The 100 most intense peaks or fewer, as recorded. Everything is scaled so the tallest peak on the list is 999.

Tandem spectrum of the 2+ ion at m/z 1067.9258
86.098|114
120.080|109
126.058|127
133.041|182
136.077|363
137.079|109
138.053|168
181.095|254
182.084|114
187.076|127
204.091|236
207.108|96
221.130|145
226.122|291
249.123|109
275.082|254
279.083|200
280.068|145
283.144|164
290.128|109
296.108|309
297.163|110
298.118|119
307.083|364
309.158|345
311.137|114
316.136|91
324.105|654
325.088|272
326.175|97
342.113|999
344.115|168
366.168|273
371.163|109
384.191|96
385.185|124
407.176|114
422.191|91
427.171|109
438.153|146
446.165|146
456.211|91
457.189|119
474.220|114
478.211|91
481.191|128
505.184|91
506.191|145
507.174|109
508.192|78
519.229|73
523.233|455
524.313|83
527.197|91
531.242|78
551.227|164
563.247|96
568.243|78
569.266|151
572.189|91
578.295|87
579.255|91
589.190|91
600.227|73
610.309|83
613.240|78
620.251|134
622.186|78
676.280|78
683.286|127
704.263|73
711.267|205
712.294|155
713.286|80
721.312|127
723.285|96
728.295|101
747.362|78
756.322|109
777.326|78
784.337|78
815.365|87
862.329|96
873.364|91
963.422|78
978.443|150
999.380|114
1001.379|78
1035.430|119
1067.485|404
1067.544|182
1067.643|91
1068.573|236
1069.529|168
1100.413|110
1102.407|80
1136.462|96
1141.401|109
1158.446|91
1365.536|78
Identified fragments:
| m/z | ion |
|---|---|
| 86.10 | imm. L/I |
| 120.08 | imm. F |
| 136.08 | imm. Y |
| 137.08 | imm. Y 13C |
| 182.08 | y1 |
| 275.08 | internal-C(cam)GG |
| 283.14 | internal-GPQ |
| 296.11 | a2 |
| 324.11 | b2 |
| 342.11 | y2 |
| 384.19 | internal-TGPQ |
| 438.15 | b4 |
| 505.18 | y3 |
| 551.23 | b5 |
| 711.27 | b6 |
| 999.38 | b9 |
| 1035.43 | y8 |
| 1100.41 | b10 |
| 1136.46 | y9 |
| 1365.54 | b13-NH3 |
Plausible peptides:
  YC(cam)GGLC(cam)SSNTGPQTFYC(cam)Y, 0.99
Modified residues: carbamidomethylation on C2, carbamidomethylation on C6 and carbamidomethylation on C17
Elemental formula: C91H127N23O31S3
Share of listed intensity explained: 29%
Backbone bonds with an ion: 9 of 17
Measured neutral mass: 2133.837 Da
Order not shown by the fragments: Y1-C2, S7-N9, G11-F15

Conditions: The sample is from Schistosoma haematobium. Recorded for this sample: run type: fraction series; strain: Egyptian strain; extract: OFFGEL fraction, trypsin digest; fraction: 1. Proteins were cut into peptides with trypsin. Mass spectrometer: TripleTOF 5600.